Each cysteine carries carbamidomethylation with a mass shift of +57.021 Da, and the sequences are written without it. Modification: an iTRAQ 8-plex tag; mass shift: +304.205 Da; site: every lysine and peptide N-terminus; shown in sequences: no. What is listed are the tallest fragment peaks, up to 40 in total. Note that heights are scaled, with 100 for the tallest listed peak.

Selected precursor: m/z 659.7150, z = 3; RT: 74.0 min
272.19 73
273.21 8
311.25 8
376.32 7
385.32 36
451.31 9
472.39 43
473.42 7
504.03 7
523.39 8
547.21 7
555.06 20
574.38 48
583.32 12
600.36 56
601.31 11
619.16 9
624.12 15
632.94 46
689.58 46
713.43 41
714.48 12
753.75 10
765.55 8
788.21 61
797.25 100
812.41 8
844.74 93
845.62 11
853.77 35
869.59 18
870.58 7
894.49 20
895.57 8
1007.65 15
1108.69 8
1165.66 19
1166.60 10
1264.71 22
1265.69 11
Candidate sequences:
#1 AFLEELTGVLQSLPR, high
Monoisotopic mass: 1976.1249 Da
Intensity explained: 94%
Residues the ladder does not order: L3-E4, P14-R15
Fragment annotation:
ion	m/z
y2	272.19
y3	385.32
y4	472.39
y5	600.36
y6	713.43
y7	812.41
y8	869.59
b1	376.32
b2	523.39
b4	765.55
b5	894.49
b6	1007.65
b7	1108.69
b7++	555.06
b8	1165.66
b9	1264.71
b9++	632.94
b10++	689.58
b11++	753.75
b12++	797.25
b13++	853.77
b8-H2O++	574.38
b9-H2O++	624.12
b12-H2O++	788.21
b13-H2O++	844.74
b8++ or y5-NH3	583.32
y4 M+1	473.42
y5 M+1	601.31
y6 M+1	714.48
y8 M+1	870.58
b5 M+1	895.57
b8 M+1	1166.60
b9 M+1	1265.69

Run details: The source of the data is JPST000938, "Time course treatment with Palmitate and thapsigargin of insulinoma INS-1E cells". The biological material was derived from Rattus rattus. Protease: trypsin. Acquisition details: instrument LTQ Orbitrap Velos, fragmentation CID. Low-resolution MS/MS; allow 0.5 m/z on fragment masses.